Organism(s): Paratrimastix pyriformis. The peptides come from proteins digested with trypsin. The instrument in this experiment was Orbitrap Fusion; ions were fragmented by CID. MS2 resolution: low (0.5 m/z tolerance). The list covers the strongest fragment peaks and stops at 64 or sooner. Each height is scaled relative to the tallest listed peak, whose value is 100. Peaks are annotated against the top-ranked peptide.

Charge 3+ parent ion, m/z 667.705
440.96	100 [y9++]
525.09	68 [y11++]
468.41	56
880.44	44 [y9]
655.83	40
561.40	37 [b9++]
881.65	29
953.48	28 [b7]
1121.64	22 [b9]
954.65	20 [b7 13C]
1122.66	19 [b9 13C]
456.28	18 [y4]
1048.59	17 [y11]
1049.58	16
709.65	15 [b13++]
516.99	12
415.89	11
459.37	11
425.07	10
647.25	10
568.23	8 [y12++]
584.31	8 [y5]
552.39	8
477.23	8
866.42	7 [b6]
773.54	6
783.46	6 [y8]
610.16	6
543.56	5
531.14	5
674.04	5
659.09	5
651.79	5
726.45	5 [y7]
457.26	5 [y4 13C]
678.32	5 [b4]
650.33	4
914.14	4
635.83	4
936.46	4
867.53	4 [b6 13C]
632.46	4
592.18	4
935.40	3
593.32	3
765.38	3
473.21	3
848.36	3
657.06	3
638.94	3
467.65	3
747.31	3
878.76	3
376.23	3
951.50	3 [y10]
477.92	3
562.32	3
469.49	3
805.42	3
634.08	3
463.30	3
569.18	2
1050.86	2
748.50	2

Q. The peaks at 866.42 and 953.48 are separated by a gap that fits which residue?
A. Delta = 87.06; match: serine (S) (residue mass 87.03).

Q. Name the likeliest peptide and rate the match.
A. {"[TMT6plex]-STLFSTSPAPGAAQPLAR": "99%"}

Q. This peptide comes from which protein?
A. Calpain-type cysteine protease ADL1 (PAPYR_1190, A0ABQ8USC0), residues 204 to 221.

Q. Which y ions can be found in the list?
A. y4, y5, y7, y8, y9, y10, y11 and y12.